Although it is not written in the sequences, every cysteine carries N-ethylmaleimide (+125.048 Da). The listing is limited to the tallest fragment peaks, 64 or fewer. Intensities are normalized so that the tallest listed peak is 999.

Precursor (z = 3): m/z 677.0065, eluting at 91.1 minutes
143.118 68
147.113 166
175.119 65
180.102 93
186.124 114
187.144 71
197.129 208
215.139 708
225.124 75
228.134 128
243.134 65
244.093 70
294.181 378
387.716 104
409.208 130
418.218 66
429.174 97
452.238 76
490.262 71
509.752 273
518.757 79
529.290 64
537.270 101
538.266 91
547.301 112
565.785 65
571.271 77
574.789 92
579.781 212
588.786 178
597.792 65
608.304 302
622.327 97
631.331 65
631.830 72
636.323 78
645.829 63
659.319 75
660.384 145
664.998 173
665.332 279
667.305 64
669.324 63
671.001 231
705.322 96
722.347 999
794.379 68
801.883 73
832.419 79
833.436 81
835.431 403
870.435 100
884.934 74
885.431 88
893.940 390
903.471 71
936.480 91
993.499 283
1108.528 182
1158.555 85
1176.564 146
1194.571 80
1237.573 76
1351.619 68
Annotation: 147.113 is y1 +K; 294.181 is y2 +F; 409.208 is y3 +D; 537.270 is y4 +Q; 608.304 is y5 +A; 722.347 is y6 +N; 835.431 is y7 +I; 418.218 is y7++; 936.480 is y8 +T; 993.499 is y9 +G; 1108.528 is y10 +D; 1237.573 is y11 +E; 1351.619 is y12 +N; 893.940 is y16++; 243.134 is b2 +EI; 518.757 is b9++; 1194.571 is b11 +GT; 597.792 is b11++; 705.322 is y6-NH3; 667.305 is y12-H2O++; 884.934 is y16-H2O++; 885.431 is y16-NH3++; 225.124 is b2-H2O; 547.301 is b5-H2O; 660.384 is b6-H2O; 387.716 is b7-H2O++; 903.471 is b8-H2O; 452.238 is b8-H2O++; 509.752 is b9-H2O++; 538.266 is b10-H2O++; 1176.564 is b11-H2O; 588.786 is b11-H2O++; 215.139 is a2; 671.001 is parent-H2O+++; 186.124 is internal GK; 228.134 is internal IN; 244.093 is internal NE; 429.174 is internal NAQD
Leading candidate: EIGKHINEDGTINAQDFK - 0.99
Mods: none
Formula: C87H137N25O31
Monoisotopic mass: 2027.9912 Da
Precursor error: +3.2 ppm
Share of listed intensity explained: 73%
Bonds covered: 13 of 17
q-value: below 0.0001
Protein: U5 small nuclear ribonucleoprotein 200 kDa helicase (Brr2, Q9VUV9)
Species: Drosophila melanogaster

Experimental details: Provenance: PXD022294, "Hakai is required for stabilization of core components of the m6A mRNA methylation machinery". The sample was taken from Drosophila melanogaster. Sample conditions: strain: S2R+; material: cells; genotype: control knockdown (lacZ dsRNA). The protease here was trypsin. Instrument: Q Exactive Plus (fragmentation by HCD).